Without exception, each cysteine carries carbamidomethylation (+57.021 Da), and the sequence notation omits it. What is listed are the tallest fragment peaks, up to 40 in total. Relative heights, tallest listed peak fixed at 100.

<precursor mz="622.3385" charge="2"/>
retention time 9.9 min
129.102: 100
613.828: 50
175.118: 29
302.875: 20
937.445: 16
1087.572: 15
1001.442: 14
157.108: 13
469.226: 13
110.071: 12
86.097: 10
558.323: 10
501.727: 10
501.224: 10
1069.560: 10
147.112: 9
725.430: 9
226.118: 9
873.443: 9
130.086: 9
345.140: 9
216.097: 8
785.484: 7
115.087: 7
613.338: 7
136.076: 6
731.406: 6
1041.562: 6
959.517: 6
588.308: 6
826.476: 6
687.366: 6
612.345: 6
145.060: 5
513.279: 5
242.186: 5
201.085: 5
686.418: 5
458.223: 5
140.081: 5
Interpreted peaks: [(86.097, "immonium L/I"), (157.108, "y1-H2O"), (175.118, "y1"), (345.140, "int(TNQ(deam))"), (458.223, "int(LTNQ(deam))"), (513.279, "b4"), (612.345, "b5"), (613.338, "precursor-H2O²⁺"), (613.828, "precursor-NH3²⁺"), (725.430, "b6"), (731.406, "y6"), (826.476, "b7"), (959.517, "y8"), (1041.562, "a9"), (1069.560, "b9"), (1087.572, "y9")]
Possible identities:
#1 RQVEVLTNQ(deam)R - near certain
Modifications: deamidation on Q9; Monoisotopic mass: 1242.6680 Da; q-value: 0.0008; Protein match: Desmin (Des, P31001); Taxon: Mus musculus; Precursor neutral mass: 1242.662 Da

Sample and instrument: Origin (species): Mus musculus. Recorded for this sample: genotype: wild type; treatment: IgG control pull-down. The peptides result from digestion with trypsin. Instrument used: Q Exactive. Fragmentation used: HCD.